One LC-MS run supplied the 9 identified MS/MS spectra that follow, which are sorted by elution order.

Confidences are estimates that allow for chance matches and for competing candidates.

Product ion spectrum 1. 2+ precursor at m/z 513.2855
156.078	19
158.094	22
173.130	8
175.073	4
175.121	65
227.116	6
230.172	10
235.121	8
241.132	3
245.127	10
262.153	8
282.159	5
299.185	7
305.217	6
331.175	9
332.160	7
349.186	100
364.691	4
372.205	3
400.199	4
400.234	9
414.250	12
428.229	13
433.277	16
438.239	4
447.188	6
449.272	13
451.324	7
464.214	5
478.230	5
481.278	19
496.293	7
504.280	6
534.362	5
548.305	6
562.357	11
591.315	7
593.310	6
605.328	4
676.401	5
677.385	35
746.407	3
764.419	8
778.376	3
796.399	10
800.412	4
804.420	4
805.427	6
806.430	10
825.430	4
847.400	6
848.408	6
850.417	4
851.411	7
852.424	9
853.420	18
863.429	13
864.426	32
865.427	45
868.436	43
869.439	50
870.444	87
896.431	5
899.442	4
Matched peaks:
175.121 → y1 +R
262.153 → y2 +S
349.186 → y3 +S
464.214 → y4 +D
449.272 → b2 +(+304.21)-GS
562.357 → b3 +L
677.385 → b4 +D
764.419 → b5 +S
158.094 → y1-NH3
245.127 → y2-NH3
331.175 → y3-H2O
332.160 → y3-NH3
447.188 → y4-NH3
746.407 → b5-H2O
534.362 → a3
504.280 → precursor-H2O++
305.217 → whole tag
Interpretation: (+304.21)-GSLDSSR
Match confidence: 0.99
Not ruled out: nothing close

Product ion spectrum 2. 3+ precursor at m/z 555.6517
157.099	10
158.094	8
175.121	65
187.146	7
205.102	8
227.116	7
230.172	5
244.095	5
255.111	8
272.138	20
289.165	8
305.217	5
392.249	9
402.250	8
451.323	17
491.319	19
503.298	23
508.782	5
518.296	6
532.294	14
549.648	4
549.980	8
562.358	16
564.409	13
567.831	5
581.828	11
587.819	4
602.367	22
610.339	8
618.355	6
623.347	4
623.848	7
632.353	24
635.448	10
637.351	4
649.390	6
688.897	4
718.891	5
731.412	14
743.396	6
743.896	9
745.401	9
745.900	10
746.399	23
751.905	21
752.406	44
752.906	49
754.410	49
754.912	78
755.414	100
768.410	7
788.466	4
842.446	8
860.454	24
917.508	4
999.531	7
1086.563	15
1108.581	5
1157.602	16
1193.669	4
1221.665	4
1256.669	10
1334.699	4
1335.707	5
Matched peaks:
175.121 → y1 +R
289.165 → y2 +N
402.250 → y3 +I
503.298 → y4 +T
602.367 → y5 +V
731.412 → y6 +E
860.454 → y7 +E
508.782 → y8++ +R
587.819 → y10++ +AS
637.351 → y11++ +V
392.249 → b1 +(+304.21)-S
491.319 → b2 +V
562.358 → b3 +A
649.390 → b4 +S
532.294 → b7++ +REE
581.828 → b8++ +V
632.353 → b9++ +T
688.897 → b10++ +I
158.094 → y1-NH3
272.138 → y2-NH3
842.446 → y7-H2O
999.531 → y8-NH3
1086.563 → y9-NH3
1157.602 → y10-NH3
1256.669 → y11-NH3
788.466 → b5-NH3
917.508 → b6-NH3
623.347 → b9-H2O++
549.648 → precursor-H2O+++
549.980 → precursor-NH3+++
305.217 → whole tag
Interpretation: (+304.21)-SVASREEVTINR
Match confidence: 0.99
Not ruled out: nothing close

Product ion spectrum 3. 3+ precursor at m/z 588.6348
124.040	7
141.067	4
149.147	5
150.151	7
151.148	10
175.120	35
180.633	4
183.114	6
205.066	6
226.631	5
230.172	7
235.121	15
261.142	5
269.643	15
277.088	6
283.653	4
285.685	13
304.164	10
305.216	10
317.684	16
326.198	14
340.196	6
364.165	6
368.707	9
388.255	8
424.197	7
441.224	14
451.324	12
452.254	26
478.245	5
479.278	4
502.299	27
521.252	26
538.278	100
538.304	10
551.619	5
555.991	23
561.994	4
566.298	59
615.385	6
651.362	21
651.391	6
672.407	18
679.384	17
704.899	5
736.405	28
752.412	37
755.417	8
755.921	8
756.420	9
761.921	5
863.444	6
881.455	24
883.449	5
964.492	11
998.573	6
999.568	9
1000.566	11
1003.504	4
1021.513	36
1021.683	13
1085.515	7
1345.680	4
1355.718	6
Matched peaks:
175.120 → y1 +R
304.164 → y2 +E
441.224 → y3 +H
538.278 → y4 +P
269.643 → y4++
651.362 → y5 +L
752.412 → y6 +T
881.455 → y7 +E
1085.515 → y9 +GM(+15.99)
452.254 → b1 +(+304.21)-M(+15.99)
566.298 → b2 +N
679.384 → b3 +I
736.405 → b4 +G
883.449 → b5 +M(+15.99)
424.197 → y3-NH3
521.252 → y4-NH3
863.444 → y7-H2O
964.492 → y8-CH4SO
1021.513 → y9-CH4SO
502.299 → b2-CH4SO
615.385 → b3-CH4SO
672.407 → b4-CH4SO
538.304 → a2
651.391 → a3
205.066 → int GM(+15.99)
235.121 → int PH
277.088 → int M(+15.99)E
364.165 → int PHE
305.216 → whole tag
Interpretation: (+304.21)-M(+15.99)NIGM(+15.99)ETLPHER
Match confidence: 0.99
Not ruled out: nothing close

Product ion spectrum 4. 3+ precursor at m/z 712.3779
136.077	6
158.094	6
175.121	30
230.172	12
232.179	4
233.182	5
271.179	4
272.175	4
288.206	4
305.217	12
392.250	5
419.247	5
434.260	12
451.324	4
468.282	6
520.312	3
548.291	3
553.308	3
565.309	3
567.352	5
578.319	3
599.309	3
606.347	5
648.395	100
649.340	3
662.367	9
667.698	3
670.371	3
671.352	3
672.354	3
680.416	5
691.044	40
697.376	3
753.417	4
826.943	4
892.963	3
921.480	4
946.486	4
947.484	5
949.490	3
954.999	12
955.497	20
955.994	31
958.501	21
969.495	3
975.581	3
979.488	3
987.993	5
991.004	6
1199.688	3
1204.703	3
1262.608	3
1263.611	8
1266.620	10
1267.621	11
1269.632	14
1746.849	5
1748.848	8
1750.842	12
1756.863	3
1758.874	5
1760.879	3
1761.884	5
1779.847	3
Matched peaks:
175.121 → y1 +R
288.206 → y2 +I
419.247 → y3 +M
548.291 → y4 +E
649.340 → y5 +T
670.371 → y8++ +EEK(+304.21)
392.250 → b1 +(+304.21)-S
520.312 → b2 +Q
158.094 → y1-NH3
271.179 → y2-NH3
691.044 → precursor-CH4SO+++
305.217 → whole tag
Interpretation: (+304.21)-SQM(+15.99)EEEK(+304.21)TEMIR
Match confidence: 0.90
Not ruled out: nothing close

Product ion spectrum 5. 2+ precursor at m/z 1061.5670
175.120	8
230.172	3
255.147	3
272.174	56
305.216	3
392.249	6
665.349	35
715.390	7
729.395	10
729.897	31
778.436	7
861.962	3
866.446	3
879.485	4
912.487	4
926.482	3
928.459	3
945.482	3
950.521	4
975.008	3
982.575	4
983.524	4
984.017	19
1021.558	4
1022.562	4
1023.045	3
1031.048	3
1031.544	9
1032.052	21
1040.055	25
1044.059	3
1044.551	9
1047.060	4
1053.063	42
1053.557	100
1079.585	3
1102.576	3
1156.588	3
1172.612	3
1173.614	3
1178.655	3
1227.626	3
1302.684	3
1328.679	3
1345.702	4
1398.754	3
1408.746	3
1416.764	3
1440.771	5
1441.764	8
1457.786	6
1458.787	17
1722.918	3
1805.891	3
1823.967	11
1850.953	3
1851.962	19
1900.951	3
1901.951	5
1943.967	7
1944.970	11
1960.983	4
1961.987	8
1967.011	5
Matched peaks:
175.120 → y1 +R
272.174 → y2 +P
715.390 → y6
945.482 → y8 +TE
1044.551 → y9 +V
1172.612 → y11 +AG
1457.786 → y14 +ITA
729.395 → y14++
392.249 → b1 +(+304.21)-S
665.349 → b4 +TGD
778.436 → b5 +I
879.485 → b6 +T
950.521 → b7 +A
1021.558 → b8 +A
1850.953 → b16
255.147 → y2-NH3
928.459 → y8-NH3
305.216 → whole tag
1022.562 → b8 M+1
1173.614 → y11 M+1
Interpretation: (+304.21)-STGDITAAGVTEASREPR
Match confidence: 0.99
Not ruled out: nothing close

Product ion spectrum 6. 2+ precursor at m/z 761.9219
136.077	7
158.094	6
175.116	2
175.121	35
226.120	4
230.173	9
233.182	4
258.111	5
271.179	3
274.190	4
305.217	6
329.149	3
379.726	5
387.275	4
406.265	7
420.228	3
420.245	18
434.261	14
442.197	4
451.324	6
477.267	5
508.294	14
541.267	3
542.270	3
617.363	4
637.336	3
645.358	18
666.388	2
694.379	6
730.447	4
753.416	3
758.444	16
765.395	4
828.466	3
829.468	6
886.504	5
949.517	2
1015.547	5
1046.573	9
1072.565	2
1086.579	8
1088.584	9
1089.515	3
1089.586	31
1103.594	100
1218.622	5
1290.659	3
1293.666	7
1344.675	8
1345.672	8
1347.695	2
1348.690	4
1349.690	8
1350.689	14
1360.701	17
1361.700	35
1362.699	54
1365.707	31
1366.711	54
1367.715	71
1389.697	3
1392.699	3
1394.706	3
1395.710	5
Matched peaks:
175.121 → y1 +R
274.190 → y2 +V
387.275 → y3 +L
617.363 → y5 +TE
1089.586 → y9
434.261 → b1 +(+304.21)-E
645.358 → b3 +NP
158.094 → y1-NH3
406.265 → a1
305.217 → whole tag
Interpretation: (+304.21)-ENPNFTELVR
Match confidence: 0.98
Not ruled out: nothing close

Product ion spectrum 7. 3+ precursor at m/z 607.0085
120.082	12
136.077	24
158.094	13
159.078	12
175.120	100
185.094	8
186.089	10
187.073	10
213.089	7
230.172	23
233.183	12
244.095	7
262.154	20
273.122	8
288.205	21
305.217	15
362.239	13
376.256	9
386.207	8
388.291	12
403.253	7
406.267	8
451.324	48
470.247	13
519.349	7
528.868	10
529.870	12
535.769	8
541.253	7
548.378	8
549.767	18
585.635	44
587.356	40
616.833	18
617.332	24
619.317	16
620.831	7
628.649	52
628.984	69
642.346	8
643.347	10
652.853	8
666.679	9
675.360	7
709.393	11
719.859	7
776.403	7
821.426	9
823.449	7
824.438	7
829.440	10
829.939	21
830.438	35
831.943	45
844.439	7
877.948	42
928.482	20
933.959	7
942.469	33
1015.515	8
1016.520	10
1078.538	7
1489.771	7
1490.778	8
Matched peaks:
175.120 → y1 +R
587.356 → y5
928.482 → y8 +PED
1015.515 → y9 +S
406.267 → b1 +(+304.21)-T
519.349 → b2 +L
616.833 → b8++
158.094 → y1-NH3
273.122 → y2-NH3
386.207 → y3-NH3
643.347 → b9-H2O++
305.217 → whole tag
617.332 → b8++ M+1
Interpretation: (+304.21)-TLERSPEDALLDR
Match confidence: 0.99
Not ruled out: nothing close

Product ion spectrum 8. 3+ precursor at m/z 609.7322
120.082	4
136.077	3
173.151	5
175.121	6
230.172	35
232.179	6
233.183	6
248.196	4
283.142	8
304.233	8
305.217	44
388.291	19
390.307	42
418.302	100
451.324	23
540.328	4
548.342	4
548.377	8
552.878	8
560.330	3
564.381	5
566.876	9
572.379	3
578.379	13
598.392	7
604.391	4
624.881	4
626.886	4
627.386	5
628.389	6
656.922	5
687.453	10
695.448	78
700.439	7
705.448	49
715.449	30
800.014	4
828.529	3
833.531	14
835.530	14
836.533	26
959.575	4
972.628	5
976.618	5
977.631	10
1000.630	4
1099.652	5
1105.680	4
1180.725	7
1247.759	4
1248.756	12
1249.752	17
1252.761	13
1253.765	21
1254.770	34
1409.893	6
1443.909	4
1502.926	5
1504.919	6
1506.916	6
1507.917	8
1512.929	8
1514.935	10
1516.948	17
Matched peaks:
451.324 → y1 +K(+304.21)
598.392 → y2 +F
695.448 → y3 +P
564.381 → y4++ +K(+304.21)
656.922 → y6++ +GQ
1409.893 → y7 +P
705.448 → y7++
418.302 → b1 +(+304.21)-L
572.379 → b3 +PG
700.439 → b4 +Q
566.876 → b5++ +K(+304.21)
390.307 → a1
283.142 → int PGQ
715.449 → int PGQK(+304.21)
959.575 → int PGQK(+304.21)PF
120.082 → F immonium
305.217 → whole tag
Interpretation: (+304.21)-LPGQK(+304.21)PFK(+304.21)
Match confidence: 0.99
Not ruled out: nothing close

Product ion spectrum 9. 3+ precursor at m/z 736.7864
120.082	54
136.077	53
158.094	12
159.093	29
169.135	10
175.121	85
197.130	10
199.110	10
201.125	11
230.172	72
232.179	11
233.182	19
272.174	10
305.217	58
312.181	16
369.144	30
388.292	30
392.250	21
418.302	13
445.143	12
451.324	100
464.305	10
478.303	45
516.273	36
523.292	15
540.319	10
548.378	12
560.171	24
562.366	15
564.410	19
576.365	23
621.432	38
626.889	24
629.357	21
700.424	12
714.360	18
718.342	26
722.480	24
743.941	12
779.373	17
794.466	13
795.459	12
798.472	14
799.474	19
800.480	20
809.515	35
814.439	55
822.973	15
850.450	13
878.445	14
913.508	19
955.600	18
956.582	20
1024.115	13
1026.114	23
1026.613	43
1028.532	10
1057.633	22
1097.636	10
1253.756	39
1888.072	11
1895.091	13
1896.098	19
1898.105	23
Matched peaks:
451.324 → y1 +K(+304.21)
564.410 → y2 +I
621.432 → y3 +G
722.480 → y4 +T
809.515 → y5 +S
956.582 → y6 +F
1057.633 → y7 +T
1253.756 → y9 +PV
392.250 → b1 +(+304.21)-S
523.292 → b2 +M
955.600 → b3 +K(+304.21)
478.303 → b3++
576.365 → b5++ +PV
626.889 → b6++ +T
700.424 → b7++ +F
743.941 → b8++ +S
794.466 → b9++ +T
822.973 → b10++ +G
120.082 → F immonium
305.217 → whole tag
Interpretation: (+304.21)-SMK(+304.21)PVTFSTGIK(+304.21)
Match confidence: 0.99
Not ruled out: nothing close

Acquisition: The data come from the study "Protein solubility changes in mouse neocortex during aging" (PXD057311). The biological source of the sample is Mus musculus. Neocortex tissue fractions run on short gels, in-gel trypsin digestion, TMT 18-plex labelling, pooling, basic pH reverse phase fractionation, nano C18 LC-MS/MS (90 min gradient) in data-dependent HCD mode on an Orbitrap. The sample: run type: fraction series; material: neocortex; fraction: basic pH fraction 42. The digesting enzyme was trypsin. Data were collected with HCD fragmentation on Orbitrap Exploris 480.